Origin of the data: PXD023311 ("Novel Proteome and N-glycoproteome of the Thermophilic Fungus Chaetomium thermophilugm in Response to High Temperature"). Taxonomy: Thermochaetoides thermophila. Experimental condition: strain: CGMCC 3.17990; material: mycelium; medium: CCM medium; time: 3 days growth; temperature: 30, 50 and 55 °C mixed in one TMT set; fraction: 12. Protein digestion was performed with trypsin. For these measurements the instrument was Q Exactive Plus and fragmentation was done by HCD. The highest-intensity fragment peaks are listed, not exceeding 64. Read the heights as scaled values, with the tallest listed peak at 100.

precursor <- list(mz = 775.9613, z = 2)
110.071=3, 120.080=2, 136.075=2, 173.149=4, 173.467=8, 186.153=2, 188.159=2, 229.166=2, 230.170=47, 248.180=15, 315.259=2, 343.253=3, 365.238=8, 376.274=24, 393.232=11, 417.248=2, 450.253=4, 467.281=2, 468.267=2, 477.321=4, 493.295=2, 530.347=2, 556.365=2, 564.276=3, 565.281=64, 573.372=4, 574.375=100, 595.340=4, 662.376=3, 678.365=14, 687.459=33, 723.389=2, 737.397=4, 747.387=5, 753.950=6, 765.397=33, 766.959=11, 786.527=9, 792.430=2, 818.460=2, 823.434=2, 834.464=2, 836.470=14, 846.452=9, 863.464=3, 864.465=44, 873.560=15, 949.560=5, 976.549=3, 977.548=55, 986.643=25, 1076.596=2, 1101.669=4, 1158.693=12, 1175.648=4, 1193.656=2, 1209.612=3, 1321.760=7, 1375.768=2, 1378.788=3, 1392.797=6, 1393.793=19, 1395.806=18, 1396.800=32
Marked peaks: 136.08: imm(Y) | 230.17: intact tag | 365.24: a1 | 376.27: y1 | 393.23: b1 | 450.25: b2 | 477.32: y2 | 556.37: y3-18 | 565.28: b3 | 574.38: y3 | 678.37: b4 | 687.46: y4 | 737.40: a5 | 747.39: b5-18 | 765.40: b5 | 766.96: parent-18^2+ | 786.53: y5 | 836.47: a6 | 846.45: b6-18 | 864.47: b6 | 873.56: y6 | 949.56: a7 | 977.55: b7 | 986.64: y7 | 1101.67: y8 | 1158.69: y9 | 1175.65: b9
Peptide call: (tmt)-YGDLSVLPTK(tmt), 0.99
Modifications: a TMT 6/10/11-plex tag on the N-terminus and a TMT 6/10/11-plex tag on K10 | Mass error: -2.6 ppm | Matched intensity: 76% | Backbone bonds with an ion: 9 of 9 | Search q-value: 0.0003 | Protein's organism: Chaetomium thermophilum | Precursor neutral mass: 1549.908 Da